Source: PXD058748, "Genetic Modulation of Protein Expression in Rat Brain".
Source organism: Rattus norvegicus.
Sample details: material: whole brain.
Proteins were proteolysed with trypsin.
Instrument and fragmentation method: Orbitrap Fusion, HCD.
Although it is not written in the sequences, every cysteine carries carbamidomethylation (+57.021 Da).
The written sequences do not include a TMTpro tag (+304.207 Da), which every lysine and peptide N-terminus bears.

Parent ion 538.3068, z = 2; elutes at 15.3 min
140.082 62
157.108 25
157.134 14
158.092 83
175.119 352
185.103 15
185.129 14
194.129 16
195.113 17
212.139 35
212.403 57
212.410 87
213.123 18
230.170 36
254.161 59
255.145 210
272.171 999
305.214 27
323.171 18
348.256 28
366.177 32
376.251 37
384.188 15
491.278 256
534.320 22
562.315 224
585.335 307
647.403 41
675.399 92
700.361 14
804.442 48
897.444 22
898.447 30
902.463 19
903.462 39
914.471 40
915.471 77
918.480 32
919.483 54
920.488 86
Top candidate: ADAIEPR
Estimated probability: 0.98
Other candidates: none in contention
Modified residues: only the fixed ones | Theoretical neutral mass: 1074.5994 Da | Matched intensity: 78% | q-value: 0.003 | Measured neutral mass: 1074.599 Da | Order not fixed by the main ion series: none
Fragment assignments:
y1: 175.119
y2: 272.171
y5: 585.335
y6: 700.361
b1: 376.251
b2: 491.278
b3: 562.315
b4: 675.399
b5: 804.442
y1-H2O: 157.108
y1-NH3: 158.092
y2-H2O: 254.161
y2-NH3: 255.145
y3-NH3: 384.188
a1: 348.256
a3: 534.320
a4: 647.403
internal AI-CO: 157.134
internal AI: 185.129
intact tag: 305.214